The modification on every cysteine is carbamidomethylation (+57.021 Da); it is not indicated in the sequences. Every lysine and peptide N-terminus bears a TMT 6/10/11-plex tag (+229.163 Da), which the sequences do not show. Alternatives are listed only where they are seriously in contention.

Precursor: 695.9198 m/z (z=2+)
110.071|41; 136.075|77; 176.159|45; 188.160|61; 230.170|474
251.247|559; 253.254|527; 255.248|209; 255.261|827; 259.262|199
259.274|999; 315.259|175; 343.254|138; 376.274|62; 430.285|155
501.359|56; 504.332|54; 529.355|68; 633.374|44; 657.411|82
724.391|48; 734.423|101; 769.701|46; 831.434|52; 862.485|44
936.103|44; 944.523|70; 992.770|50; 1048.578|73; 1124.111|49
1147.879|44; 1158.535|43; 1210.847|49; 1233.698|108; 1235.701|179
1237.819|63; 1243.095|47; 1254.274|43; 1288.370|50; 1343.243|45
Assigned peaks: 230.17 [whole tag], 315.26 [a1], 343.25 [b1], 376.27 [y1], 430.29 [b2], 501.36 [a3], 504.33 [y3], 529.36 [b3], 633.37 [y4], 657.41 [b4], 734.42 [y5], 862.49 [y6], 944.52 [b7], 1048.58 [y8]
Suggested sequence: LSVQTEGAK
Match probability: 99%
Mods: only the fixed ones | Formula: C55[13C]8H109N13[15N]2O19 | Theoretical neutral mass: 1389.8233 Da | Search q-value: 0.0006 | Source protein: phosphatidylinositol-3,4,5-trisphosphate 5-phosphatase (MGAL_10B061752, A0A8B6HDW2) | Residues: 115-123 | Precursor neutral mass: 1389.825 Da | Order taken from the database: none

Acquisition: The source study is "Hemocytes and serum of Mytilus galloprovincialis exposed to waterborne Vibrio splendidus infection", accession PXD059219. Species sampled: Mytilus galloprovincialis. Proteolysis was carried out with trypsin. MS used: LTQ Orbitrap Elite.